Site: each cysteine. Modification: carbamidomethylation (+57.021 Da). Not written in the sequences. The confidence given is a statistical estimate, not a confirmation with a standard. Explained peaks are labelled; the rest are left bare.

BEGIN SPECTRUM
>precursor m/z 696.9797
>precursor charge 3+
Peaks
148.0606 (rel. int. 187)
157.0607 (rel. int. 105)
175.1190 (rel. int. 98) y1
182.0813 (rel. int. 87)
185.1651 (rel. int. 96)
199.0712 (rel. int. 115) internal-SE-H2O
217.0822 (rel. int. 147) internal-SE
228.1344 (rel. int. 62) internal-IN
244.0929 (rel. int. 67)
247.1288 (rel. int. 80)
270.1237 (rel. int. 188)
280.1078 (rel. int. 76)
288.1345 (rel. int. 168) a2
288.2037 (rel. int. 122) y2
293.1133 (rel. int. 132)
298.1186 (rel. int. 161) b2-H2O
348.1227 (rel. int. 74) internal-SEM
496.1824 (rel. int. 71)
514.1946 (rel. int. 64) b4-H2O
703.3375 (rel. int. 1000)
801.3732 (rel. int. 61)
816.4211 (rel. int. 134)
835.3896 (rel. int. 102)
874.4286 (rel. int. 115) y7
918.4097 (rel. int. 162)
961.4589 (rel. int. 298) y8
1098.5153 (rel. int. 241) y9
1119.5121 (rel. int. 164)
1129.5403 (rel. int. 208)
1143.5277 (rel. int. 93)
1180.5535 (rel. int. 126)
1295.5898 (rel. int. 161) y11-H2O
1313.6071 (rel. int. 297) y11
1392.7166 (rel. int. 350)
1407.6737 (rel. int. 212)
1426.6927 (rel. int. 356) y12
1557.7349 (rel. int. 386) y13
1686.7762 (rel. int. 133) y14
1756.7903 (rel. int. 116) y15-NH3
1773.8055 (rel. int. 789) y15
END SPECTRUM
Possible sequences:
1) EWSEMINTHSAEEQEIR [99%]
Calculated mass: 2087.9218 Da; Intensity explained: 51%; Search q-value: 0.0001; Protein match: 1-phosphatidylinositol 4,5-bisphosphate phosphodiesterase (Plcb4, Q91UZ1); Protein positions: 1023-1039; Observed mass: 2087.917 Da

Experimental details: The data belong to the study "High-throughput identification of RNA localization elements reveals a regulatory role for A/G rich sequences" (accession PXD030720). Origin (species): Mus musculus. Desthiobiotinylated in vitro transcribed RNA probes on streptavidin beads incubated with differentiated CAD or N2a cell lysate; eluates TCA-precipitated, microwave-assisted trypsin digestion; nanoAcquity UPLC with Q Exactive, HCD; MaxQuant label-free. Sample details: material: RNA pull-down eluate from differentiated neuronal cell lysate; extract: desthiobiotinylated RNA affinity purification. Peptides were generated by digestion with trypsin. Instrument of acquisition: Q Exactive HF. Multiply charged fragments may be listed at their singly charged m/z, since the data were charge-deconvoluted.